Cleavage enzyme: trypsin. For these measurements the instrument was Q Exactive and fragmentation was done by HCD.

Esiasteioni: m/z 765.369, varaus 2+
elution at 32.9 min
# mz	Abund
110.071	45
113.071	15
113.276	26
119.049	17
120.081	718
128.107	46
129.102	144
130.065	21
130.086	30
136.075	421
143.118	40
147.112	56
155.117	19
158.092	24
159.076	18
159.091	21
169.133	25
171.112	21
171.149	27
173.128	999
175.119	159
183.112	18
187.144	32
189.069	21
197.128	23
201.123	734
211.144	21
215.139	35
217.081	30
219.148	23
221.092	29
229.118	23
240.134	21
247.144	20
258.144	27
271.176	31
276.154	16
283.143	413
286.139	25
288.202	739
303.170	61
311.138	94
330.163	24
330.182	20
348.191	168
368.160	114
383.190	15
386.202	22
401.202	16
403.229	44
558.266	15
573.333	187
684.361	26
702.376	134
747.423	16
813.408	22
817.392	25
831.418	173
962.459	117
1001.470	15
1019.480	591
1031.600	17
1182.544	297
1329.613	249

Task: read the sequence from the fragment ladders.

Precursor m/z 765.369 at 2+ works out to 1528.723 Da neutral mass.

Start at 19.018 (water plus a proton) and follow the y series from the C-terminus:
y1 175.119: +156.101 = R
y2 288.202: +113.083 = L/I
y3 403.229: +115.027 = D
y5 573.333: +170.104 = a gap (could be A + V, or G + L/I, in either order)
y6 702.376: +129.043 = E
y7 831.418: +129.042 = E
y8 962.459: +131.041 = M
y9 1019.480: +57.021 = G
y10 1182.544: +163.064 = Y
y11 1329.613: +147.069 = F
MH+ minus the last y ion: 200.12 = a gap (could be L/I + S, or T + V, in either order)

b series read N-terminus first; origin at a proton (1.007):
b2 201.123: +200.116 = a gap (could be L/I + S, or T + V, in either order)
b3 348.191: +147.068 = F

So far the sequence reads [gap 200.116]FYGMEE[gap 170.104]DLR, with masses in place of the unread parts. I and L are not distinguished.

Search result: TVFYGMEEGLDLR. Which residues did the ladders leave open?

The gap of 200.116 is TV, calculated 200.116.
The gap of 170.104 is GL, calculated 170.106.
Peptide mass: 1528.723 Da (calculated).

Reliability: very high, 99%
Fragment assignments: 120.08: imm. F, 136.08: imm. Y, 143.12: GL-CO internal, 158.09: y(1)-NH3, 171.11: GL internal, 173.13: a(2), 175.12: y(1), 183.11: b(2)-H2O, 189.07: GM internal, 201.12: b(2), 219.15: VF-CO internal, 221.09: YG internal, 229.12: LD internal, 247.14: VF internal, 271.18: y(2)-NH3, 283.14: FY-CO internal, 286.14: GLD internal, 288.20: y(2), 311.14: FY internal, 330.18: b(3)-H2O, 348.19: b(3), 368.16: FYG internal, 386.20: y(3)-NH3, 403.23: y(3), 573.33: y(5), 684.36: y(6)-H2O, 702.38: y(6), 813.41: y(7)-H2O, 831.42: y(7), 962.46: y(8), 1001.47: y(9)-H2O, 1019.48: y(9), 1182.54: y(10), 1329.61: y(11)